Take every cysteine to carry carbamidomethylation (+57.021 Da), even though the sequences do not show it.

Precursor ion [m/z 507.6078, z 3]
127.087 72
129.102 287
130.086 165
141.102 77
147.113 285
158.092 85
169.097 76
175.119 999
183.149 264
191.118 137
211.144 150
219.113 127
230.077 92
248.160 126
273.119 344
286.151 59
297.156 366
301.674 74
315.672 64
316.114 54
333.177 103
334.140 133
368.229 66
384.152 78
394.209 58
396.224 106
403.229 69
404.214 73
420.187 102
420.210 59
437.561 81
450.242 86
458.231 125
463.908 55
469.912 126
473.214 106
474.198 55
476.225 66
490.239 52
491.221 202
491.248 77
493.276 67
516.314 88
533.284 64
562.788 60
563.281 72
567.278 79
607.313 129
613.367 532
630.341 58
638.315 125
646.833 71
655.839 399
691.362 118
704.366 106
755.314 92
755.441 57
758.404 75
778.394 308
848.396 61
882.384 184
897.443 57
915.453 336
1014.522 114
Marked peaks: [(147.113, "y1 +K"), (333.177, "y3 +GE"), (404.214, "y4 +A"), (491.248, "y5 +S"), (691.362, "y7 +SL"), (778.394, "y8 +S"), (915.453, "y9 +H"), (458.231, "y9(2+)"), (1014.522, "y10 +V"), (607.313, "y12(2+) +AQ"), (655.839, "y13(2+) +P"), (437.561, "y13(3+)"), (704.366, "y14(2+) +P"), (469.912, "y14(3+)"), (211.144, "b2 +LP"), (129.102, "y1-H2O"), (130.086, "y1-NH3"), (897.443, "y9-H2O"), (562.788, "y11-H2O(2+)"), (563.281, "y11-NH3(2+)"), (646.833, "y13-H2O(2+)"), (450.242, "b9-H2O(2+)"), (183.149, "a2"), (297.156, "internal PAQ"), (394.209, "internal PPAQ"), (396.224, "internal PAQV"), (493.276, "internal PPAQV"), (533.284, "internal PAQVH")]
Top hit: LPPAQVHSSLSAGEK
Certainty: 0.99
Competing matches: none in contention
Modified residues: none
Formula: C66H109N19O22
Theoretical neutral mass: 1519.7995 Da
From protein: RAS protein activator like-3 (RASAL3, Q86YV0)
Position in protein: 752-766
Organism: Homo sapiens
Order not shown by the fragments: A4-Q5, S9-L10, G13-E14

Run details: organism=Homo sapiens. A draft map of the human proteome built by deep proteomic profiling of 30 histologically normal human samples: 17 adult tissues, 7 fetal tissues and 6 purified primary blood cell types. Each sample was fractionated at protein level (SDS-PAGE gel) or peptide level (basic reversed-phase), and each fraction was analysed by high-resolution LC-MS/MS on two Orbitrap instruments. Conditions of this sample: clinical group: histologically normal; time: adult; material: CD4+ T cells; extract: basic reversed-phase peptide fractionation; method: basic reversed-phase fractionation, LTQ Orbitrap Elite; fraction: 06. Fragmentation by HCD.